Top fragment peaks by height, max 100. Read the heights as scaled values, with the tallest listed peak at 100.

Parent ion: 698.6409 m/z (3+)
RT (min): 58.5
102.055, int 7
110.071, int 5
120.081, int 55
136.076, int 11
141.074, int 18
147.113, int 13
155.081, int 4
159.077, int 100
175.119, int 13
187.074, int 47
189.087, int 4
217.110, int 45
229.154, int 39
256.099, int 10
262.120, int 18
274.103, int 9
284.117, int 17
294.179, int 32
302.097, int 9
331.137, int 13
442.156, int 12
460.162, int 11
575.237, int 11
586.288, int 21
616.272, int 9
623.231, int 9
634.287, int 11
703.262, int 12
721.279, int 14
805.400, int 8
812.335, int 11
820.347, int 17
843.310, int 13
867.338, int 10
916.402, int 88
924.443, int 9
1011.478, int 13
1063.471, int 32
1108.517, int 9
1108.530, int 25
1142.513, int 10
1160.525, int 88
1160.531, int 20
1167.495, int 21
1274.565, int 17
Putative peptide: DADGTFNVNPFSQDYEFK (confidence 99%)
Mods: none
Formula: C94H128N22O33
Calculated mass: 2092.9014 Da
Precursor neutral mass: 2092.901 Da
Order taken from the database: D1-A2, G4-T5, F6-N7, S12-D14, Y15-E16
Marked peaks: 102.06: immonium E, 120.08: immonium F, 136.08: immonium Y, 147.11: y1+, 159.08: a2+, 187.07: b2+, 262.12: internal-FN, 274.10: a3+, 294.18: y2+, 302.10: b3+, 442.16: b5-H2O+, 460.16: b5+, 586.29: y4+, 703.26: b7-H2O+, 721.28: b7+, 820.35: b8+, 916.40: y7+, 1063.47: y8+, 1142.51: y9-H2O+, 1160.53: y9+, 1274.57: y10+

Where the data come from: Digestion of the proteins employed trypsin.